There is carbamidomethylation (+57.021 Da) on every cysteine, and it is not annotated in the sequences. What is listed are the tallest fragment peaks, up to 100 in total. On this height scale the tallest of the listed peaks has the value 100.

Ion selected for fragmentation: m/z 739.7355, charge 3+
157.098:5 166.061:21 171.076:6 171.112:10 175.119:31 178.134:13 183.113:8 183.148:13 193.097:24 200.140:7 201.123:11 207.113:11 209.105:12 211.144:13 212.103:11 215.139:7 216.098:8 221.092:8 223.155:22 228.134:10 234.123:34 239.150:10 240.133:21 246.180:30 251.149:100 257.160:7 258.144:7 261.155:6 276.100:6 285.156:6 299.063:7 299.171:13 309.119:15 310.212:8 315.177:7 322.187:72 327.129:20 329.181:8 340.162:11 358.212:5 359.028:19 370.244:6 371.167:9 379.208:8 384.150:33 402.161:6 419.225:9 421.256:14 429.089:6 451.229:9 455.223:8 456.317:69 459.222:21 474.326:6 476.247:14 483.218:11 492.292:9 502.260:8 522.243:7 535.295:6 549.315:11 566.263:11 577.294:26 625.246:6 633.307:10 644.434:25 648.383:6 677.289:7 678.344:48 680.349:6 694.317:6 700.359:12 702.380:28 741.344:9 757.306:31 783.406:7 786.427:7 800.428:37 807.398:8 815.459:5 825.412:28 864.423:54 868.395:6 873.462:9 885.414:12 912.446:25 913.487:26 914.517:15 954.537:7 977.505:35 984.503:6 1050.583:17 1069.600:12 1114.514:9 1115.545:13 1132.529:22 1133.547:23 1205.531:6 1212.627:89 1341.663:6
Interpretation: LHAVAGVTQKPNQSTNDPIVK [99%]
Calculated mass: 2216.1913 Da; Share of listed intensity explained: 35%; Bond coverage: 11 of 20; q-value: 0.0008; Neutral mass: 2216.185 Da; Specificity: one end was not made by the enzyme; Residues the ladder does not order: L1-H2, T8-K10, P11-Q13, T15-D17, P18-I19, V20-K21
Ions assigned:
| m/z | ion |
|---|---|
| 223.155 | a_2 |
| 228.134 | int VAG |
| 240.133 | int GVT-18 |
| 246.180 | y_2 |
| 251.149 | b_2 |
| 258.144 | int GVT |
| 299.171 | int AVAG |
| 310.212 | int PIV |
| 322.187 | b_3 |
| 327.129 | int NDP |
| 329.181 | int VTQ |
| 340.162 | int PNQ |
| 379.208 | int HAVA |
| 421.256 | b_4 |
| 456.317 | y_4 |
| 492.292 | b_5 |
| 549.315 | b_6 |
| 648.383 | b_7 |
| 786.427 | y_7 |
| 873.462 | y_8 |
| 977.505 | b_19-18(2+) |
| 984.503 | y_9-17 |
| 1212.627 | y_11 |

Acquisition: Species of origin: Schistosoma mansoni. Sample conditions: material: male posterior third (back end); time: adult, 45 days after mouse infection; sex: male. Peptides were produced with trypsin as the protease.